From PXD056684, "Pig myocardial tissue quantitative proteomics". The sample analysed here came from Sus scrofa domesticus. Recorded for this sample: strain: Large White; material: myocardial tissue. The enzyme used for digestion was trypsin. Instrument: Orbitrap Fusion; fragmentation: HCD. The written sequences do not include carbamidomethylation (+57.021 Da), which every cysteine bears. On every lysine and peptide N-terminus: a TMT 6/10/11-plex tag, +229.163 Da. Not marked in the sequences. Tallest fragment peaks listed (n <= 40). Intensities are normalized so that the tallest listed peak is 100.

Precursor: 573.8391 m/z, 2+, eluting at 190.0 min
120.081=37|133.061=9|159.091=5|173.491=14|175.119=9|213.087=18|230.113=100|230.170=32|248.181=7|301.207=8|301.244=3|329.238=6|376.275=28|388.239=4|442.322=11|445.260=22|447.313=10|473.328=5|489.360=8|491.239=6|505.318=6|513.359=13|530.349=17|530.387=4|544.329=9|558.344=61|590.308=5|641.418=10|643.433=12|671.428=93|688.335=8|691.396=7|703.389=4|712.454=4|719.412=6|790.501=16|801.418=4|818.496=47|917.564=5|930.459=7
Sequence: ASGLLFVPN - almost certain, 99%
Formula: C51[13C]4H88N11[15N]O14
Calculated monoisotopic mass: 1145.6647 Da
Error: -1.0 ppm
Cleavages seen: 8 of 8
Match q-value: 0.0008
Cleavage: one end was not made by the enzyme
Identified fragments:
120.081=37 Imm-F|133.061=9 y1|159.091=5 ?|173.491=14 ?|175.119=9 ?|213.087=18 y2-NH3|230.113=100 y2|230.170=32 tag ion|248.181=7 ?|301.207=8 b1|301.244=3 ?|329.238=6 ?|376.275=28 ?|388.239=4 b2|442.322=11 ?|445.260=22 b3|447.313=10 ?|473.328=5 ?|489.360=8 ?|491.239=6 ?|505.318=6 ?|513.359=13 ?|530.349=17 a4|530.387=4 ?|544.329=9 ?|558.344=61 b4|590.308=5 ?|641.418=10 ?|643.433=12 a5|671.428=93 b5|688.335=8 ?|691.396=7 ?|703.389=4 ?|712.454=4 ?|719.412=6 ?|790.501=16 a6|801.418=4 ?|818.496=47 b6|917.564=5 b7|930.459=7 ?